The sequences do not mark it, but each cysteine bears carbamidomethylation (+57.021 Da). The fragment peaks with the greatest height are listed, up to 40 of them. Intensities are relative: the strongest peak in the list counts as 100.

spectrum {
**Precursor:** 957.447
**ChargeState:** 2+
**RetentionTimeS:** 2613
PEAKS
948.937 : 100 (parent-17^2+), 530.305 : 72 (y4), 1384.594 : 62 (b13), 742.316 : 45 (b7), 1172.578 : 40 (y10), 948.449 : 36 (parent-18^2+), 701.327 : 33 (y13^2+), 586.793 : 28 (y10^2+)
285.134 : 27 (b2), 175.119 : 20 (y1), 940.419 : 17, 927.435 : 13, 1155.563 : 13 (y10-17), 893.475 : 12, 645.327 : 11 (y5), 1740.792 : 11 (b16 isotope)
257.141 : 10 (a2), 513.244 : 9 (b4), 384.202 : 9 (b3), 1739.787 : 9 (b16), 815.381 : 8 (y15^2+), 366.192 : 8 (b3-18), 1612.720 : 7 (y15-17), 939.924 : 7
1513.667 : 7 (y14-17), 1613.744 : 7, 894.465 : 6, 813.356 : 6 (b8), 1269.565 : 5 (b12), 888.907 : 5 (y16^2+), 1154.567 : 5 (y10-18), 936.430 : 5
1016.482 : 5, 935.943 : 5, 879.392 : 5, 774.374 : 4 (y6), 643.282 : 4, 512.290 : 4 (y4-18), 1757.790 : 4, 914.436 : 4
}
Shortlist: {"HFVEGGDAGNREDQINR": "99%"}
Modifications: none
Formula: C78H120N28O29
Theoretical neutral mass: 1912.8776 Da
Bond coverage: 10 of 16
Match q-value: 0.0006
Organism: Homo sapiens
Termini: one end was not made by the enzyme
Stretches of unproven order: G5-D7, G9-R11, Q14-N16

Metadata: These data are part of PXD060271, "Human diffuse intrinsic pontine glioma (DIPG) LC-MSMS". Source organism: Homo sapiens. Protein digestion was performed with trypsin. Fragmentation by HCD; spectra measured on Q Exactive HF.